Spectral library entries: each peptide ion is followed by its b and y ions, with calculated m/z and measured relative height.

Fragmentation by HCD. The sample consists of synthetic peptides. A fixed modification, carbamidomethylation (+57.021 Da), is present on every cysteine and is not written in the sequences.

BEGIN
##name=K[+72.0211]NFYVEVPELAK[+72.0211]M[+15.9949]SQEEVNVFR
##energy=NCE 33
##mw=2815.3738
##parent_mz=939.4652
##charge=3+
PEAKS
1454.694=13 (y11)
1254.578=31 (y10)
1107.543=100 (y9)
1020.511=32 (y8)
952.477=31 (b7)
892.452=64 (y7)
855.426=11 (b13++)
853.409=25 (b6)
763.410=39 (y6)
724.366=11 (b5)
634.367=33 (y5)
625.298=11 (b4)
535.299=48 (y4)
462.235=62 (b3)
421.256=24 (y3)
322.187=59 (y2)
315.166=66 (b2)
175.119=71 (y1)
END

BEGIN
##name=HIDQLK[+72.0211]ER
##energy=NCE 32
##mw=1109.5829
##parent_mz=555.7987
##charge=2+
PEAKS
973.531=36 (y7)
936.479=3 (b7)
860.447=100 (y6)
807.436=3 (b6)
745.420=21 (y5)
617.362=5 (y4)
607.320=3 (b5)
504.278=4 (y3)
494.236=2 (b4)
373.214=1 (y5++)
366.177=8 (b3)
309.184=1 (y4++)
304.164=4 (b5++)
304.162=4 (y2)
251.150=47 (b2)
175.119=9 (y1)
END

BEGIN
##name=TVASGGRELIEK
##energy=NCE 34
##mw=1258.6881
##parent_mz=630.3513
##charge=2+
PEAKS
1158.648=1 (y11)
1113.590=22 (b11)
1059.579=100 (y10)
988.542=31 (y9)
984.547=23 (b10)
901.510=12 (y8)
871.463=13 (b9)
844.489=4 (y7)
787.467=1 (y6)
758.379=5 (b8)
629.337=2 (b7)
579.828=8 (y11++)
530.293=25 (y10++)
502.324=1 (y4)
494.775=5 (y9++)
436.235=1 (b9++)
389.239=4 (y3)
379.693=1 (b8++)
359.193=1 (b4)
276.155=14 (y2)
272.160=8 (b3)
201.123=42 (b2)
147.113=18 (y1)
END

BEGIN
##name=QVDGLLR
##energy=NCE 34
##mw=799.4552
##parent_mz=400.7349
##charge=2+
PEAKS
573.336=45 (y5)
458.309=8 (y4)
401.287=12 (y3)
288.203=100 (y2)
228.134=9 (b2)
175.119=49 (y1)
END

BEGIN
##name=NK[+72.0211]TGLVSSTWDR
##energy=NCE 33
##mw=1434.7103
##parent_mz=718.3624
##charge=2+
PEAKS
1121.559=100 (y10)
1020.511=62 (y9)
963.489=12 (y8)
850.405=41 (y7)
751.337=44 (y6)
685.388=2 (b6)
664.305=10 (y5)
586.320=4 (b5)
577.273=4 (y4)
476.225=4 (y3)
473.235=4 (b4)
416.214=9 (b3)
315.166=57 (b2)
290.146=2 (y2)
175.119=20 (y1)
END